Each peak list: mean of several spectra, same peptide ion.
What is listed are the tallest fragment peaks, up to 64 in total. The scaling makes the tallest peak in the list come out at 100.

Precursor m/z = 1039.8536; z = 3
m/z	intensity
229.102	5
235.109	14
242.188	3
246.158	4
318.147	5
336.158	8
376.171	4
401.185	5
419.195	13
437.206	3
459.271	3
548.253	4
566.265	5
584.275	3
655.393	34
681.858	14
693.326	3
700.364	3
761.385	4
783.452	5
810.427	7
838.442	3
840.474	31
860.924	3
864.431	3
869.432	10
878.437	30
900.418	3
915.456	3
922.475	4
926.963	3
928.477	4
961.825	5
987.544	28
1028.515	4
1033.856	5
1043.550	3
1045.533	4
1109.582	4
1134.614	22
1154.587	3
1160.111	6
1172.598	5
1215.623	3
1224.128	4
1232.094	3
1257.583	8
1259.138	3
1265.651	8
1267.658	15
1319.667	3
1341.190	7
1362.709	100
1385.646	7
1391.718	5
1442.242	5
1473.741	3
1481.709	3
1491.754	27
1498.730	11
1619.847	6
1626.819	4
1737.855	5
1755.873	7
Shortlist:
- AYTTFSQTKNDQLKEPMFFGQPVNVAR	0.99
Modified residues: none; Formula: C140H213N37O42S; Monoisotopic mass: 3116.5390 Da; Intensity explained: 91%; From protein: Ribonucleoside-diphosphate reductase 1 subunit beta (nrdB, P69924); Taxon: Escherichia coli; Residues whose order the peaks leave open: A1-Y2, N10-D11, P22-V23, N24-V25, A26-R27
Peak annotations:
* 1362.709 = y12
* 655.393 = y6
* 840.474 = y8
* 878.437 = b15²⁺
* 987.544 = y9
* 1491.754 = y13
* 1134.614 = y10
* 1267.658 = y22²⁺
* 235.109 = b2
* 681.858 = y12²⁺
* 419.195 = b4-H2O
* 1498.730 = b13
* 869.432 = b15-H2O²⁺
* 1265.651 = y11
* 1257.583 = b11
* 336.158 = b3
* 1755.873 = b15
* 1385.646 = b12
* 1341.190 = y23²⁺
* 810.427 = y14²⁺
* 1619.847 = y14
* 1160.111 = y20²⁺
* 783.452 = y7
* 1391.718 = y24²⁺
* 566.265 = b5-H2O
* 1033.856 = parent-H2O³⁺
* 229.102 = int(PM)
* 1442.242 = y25²⁺
* 1737.855 = b15-H2O
* 961.825 = y25³⁺
* 318.147 = b3-H2O
* 376.171 = int(PMF)
* 1626.819 = b14
* 1045.533 = y18²⁺
* 1109.582 = y19²⁺
* 1028.515 = b9
* 246.158 = y2
* 1224.128 = y21²⁺
* 1215.623 = y21-NH3²⁺
* 459.271 = y4
* 1481.709 = b13-NH3
* 242.188 = int(LK)
* 1232.094 = b21²⁺
* 1473.741 = y13-H2O
* 437.206 = b4
* 1259.138 = y22-NH3²⁺
* 926.963 = b16²⁺
* 900.418 = b8
* 693.326 = b12²⁺
* 584.275 = b5

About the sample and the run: In terms of species, the sample is from Escherichia coli. The fragmentation method was HCD.